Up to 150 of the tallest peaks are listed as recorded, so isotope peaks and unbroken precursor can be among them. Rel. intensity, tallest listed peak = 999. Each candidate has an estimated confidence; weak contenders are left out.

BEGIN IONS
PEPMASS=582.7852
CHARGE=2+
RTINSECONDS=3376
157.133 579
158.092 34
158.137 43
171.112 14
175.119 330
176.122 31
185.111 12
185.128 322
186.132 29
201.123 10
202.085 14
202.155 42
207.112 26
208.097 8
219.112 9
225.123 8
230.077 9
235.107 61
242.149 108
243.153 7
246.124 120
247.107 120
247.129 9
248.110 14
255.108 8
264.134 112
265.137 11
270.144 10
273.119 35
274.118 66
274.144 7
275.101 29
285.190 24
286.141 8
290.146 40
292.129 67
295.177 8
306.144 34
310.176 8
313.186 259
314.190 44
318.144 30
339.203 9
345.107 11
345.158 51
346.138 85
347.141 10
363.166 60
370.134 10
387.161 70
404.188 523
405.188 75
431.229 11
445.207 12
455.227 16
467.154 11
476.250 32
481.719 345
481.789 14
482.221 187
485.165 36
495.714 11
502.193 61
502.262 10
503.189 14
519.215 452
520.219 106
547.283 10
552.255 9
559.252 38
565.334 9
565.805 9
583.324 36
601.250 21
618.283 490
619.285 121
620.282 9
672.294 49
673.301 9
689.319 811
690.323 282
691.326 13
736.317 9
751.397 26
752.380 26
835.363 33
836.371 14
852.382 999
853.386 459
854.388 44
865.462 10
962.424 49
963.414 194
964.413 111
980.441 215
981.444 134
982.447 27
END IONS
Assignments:
175.119,y1 +R
290.146,y2 +D
404.188,y3 +N
519.215,y4 +D
618.283,y5 +V
689.319,y6 +A
852.382,y7 +Y
980.441,y8 +Q
185.128,b2 +AL
313.186,b3 +Q
476.250,b4 +Y
547.283,b5 +A
158.092,y1-NH3
273.119,y2-NH3
387.161,y3-NH3
502.193,y4-NH3
672.294,y6-NH3
835.363,y7-NH3
962.424,y8-H2O
963.414,y8-NH3
481.719,y8-H2O^2
295.177,b3-H2O
157.133,a2
285.190,a3
171.112,int(AV)
207.112,int(YA-CO)
230.077,int(DN)
235.107,int(YA)
242.149,int(LQ)
264.134,int(QY-CO)
286.141,int(AVD)
292.129,int(QY)
363.166,int(QYA)
158.137,a2 M+1
176.122,y1 M+1
186.132,b2 M+1
243.153,int(LQ) M+1
265.137,int(QY-CO) M+1
314.190,b3 M+1
405.188,y3 M+1
482.221,y8-H2O^2 M+1
520.219,y4 M+1
619.285,y5 M+1
673.301,y6-NH3 M+1
690.323,y6 M+1
691.326,y6 M+2
836.371,y7-NH3 M+1
853.386,y7 M+1
854.388,y7 M+2
964.413,y8-NH3 M+1
981.444,y8 M+1
982.447,y8 M+2
Putative IDs:
* ALQYAVDNDR (0.99)
Elemental formula: C49H77N15O18
Calculated mass: 1163.5571 Da
Matched intensity: 88%
Cleavages seen: 8 of 9
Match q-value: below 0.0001
Protein match: Isocitrate dehydrogenase [NADP] (icd, Q02NB5)
Species: Pseudomonas aeruginosa
Stretches of unproven order: A1-L2

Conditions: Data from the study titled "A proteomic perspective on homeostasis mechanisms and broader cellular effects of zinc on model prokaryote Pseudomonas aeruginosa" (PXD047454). Sample species: Pseudomonas aeruginosa PAO1. Recorded for this sample: material: cells; medium: M9 minimal medium; time: 16 h (mid-log phase). Enzyme used for proteolysis: trypsin. The spectra were recorded on Q Exactive.